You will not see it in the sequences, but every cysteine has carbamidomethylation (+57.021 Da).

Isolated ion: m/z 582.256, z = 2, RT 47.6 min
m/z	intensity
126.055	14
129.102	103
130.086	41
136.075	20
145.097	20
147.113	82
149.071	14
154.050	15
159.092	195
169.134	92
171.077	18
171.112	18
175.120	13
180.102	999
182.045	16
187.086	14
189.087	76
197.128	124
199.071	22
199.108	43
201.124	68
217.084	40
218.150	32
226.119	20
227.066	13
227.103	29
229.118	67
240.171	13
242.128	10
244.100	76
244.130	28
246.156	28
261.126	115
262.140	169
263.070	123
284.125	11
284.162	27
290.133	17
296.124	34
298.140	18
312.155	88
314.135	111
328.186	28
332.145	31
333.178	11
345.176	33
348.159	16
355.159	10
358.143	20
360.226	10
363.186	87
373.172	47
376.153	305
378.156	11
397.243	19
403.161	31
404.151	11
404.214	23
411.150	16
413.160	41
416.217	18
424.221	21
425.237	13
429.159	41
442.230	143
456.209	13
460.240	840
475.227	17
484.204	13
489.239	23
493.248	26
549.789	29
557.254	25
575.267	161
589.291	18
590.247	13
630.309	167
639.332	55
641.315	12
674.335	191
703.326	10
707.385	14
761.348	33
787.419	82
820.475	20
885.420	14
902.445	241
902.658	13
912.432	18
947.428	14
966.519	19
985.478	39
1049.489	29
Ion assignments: [(129.102, "y1-H2O"), (130.086, "y1-NH3"), (147.113, "y1"), (159.092, "Imm-W"), (189.087, "a2"), (199.071, "b2-H2O"), (201.124, "y2-NH3"), (217.084, "b2"), (218.150, "y2"), (333.178, "y3"), (403.161, "b3"), (404.214, "y4"), (630.309, "y6"), (761.348, "y7"), (947.428, "y8")]
Candidates:
  SEWMPEADAK, probability 0.90
Chemical formula: C50H74N12O18S
Share of listed intensity explained: 15%
Protein's organism: Cupriavidus metallidurans
Residues whose order the peaks leave open: S1-E2, P5-E6
Probable second peptide in the scan: LM(ox)DIVDPTDK, 2+, precursor 581.79. Ions: b2 261.126, y2 262.140, y3 363.186, b3 376.153, y4 460.240, b4 489.239, y5 575.267, y6 674.335, y7 787.419, y8 902.445

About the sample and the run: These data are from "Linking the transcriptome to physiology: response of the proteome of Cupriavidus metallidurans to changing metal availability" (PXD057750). The sample derives from Cupriavidus metallidurans CH34. Proteolytic enzyme: trypsin. How were the spectra acquired? On Orbitrap Exploris 480, using HCD.